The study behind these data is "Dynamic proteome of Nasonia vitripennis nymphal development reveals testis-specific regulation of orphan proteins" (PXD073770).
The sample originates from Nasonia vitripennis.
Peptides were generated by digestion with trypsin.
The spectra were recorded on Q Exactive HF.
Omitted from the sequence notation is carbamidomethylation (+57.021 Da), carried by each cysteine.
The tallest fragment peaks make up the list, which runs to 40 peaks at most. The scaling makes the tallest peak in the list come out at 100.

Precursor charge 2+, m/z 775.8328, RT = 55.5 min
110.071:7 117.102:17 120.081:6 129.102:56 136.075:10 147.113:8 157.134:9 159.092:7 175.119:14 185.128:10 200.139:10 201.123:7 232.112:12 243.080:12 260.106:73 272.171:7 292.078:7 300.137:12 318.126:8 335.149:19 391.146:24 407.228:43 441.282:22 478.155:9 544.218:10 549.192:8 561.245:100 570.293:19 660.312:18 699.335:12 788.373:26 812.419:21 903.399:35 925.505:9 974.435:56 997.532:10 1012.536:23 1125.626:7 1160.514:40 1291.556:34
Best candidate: VCMWADQVPECR, confident
Modifications: only the fixed ones
Calculated monoisotopic mass: 1549.6476 Da
Precursor error: +2.2 ppm
Backbone bonds with an ion: 9 of 11
Order not fixed by the main ion series: V1-C2, P9-E10
Peak assignments: imm(W) = 159.092, y1 = 175.119, a2 = 232.112, b2 = 260.106, int CM = 292.078, y2-NH3 = 318.126, y2 = 335.149, b3 = 391.146, int CMW = 478.155, y4-NH3 = 544.218, int CMWA = 549.192, y4 = 561.245, y5 = 660.312, y6 = 788.373, y7 = 903.399, y8 = 974.435, y9 = 1160.514, y10 = 1291.556
Probably mixed in: IAKQPDKTDTTLSIIEYPYK (3+), giving y1 = 147.113, b2 = 185.128, y3 = 407.228, b4 = 441.282, y4 = 570.293, y5 = 699.335, y6 = 812.419, y7 = 925.505, b9 = 997.532, y8 = 1012.536